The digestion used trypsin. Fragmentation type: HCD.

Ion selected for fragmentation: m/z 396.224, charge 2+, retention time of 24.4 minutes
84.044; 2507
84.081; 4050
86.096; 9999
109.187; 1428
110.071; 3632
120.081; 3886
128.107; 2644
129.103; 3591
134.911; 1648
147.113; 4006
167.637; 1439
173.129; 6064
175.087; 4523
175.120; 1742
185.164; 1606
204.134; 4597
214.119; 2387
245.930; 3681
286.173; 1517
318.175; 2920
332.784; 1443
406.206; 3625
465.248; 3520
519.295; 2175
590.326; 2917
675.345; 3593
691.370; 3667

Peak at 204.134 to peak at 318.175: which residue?
The separation is 114.041, consistent with asparagine (N) at residue mass 114.043.

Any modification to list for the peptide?
No, none to report.

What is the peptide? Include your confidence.
- VNIFNGK (99%)

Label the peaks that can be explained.
86.096 imm. L/I, 204.134 y2, 84.081 imm. K-NH3, 147.113 y1, 120.081 imm. F, 675.345 y6-NH3, 129.103 y1-H2O, 465.248 y4, 318.175 y3, 214.119 b2

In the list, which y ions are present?
y1, y2, y3 and y4.

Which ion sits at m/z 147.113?
mz=147.113; ion=y1; description=the last residue (K), charge 1+

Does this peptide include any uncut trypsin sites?
Zero missed sites.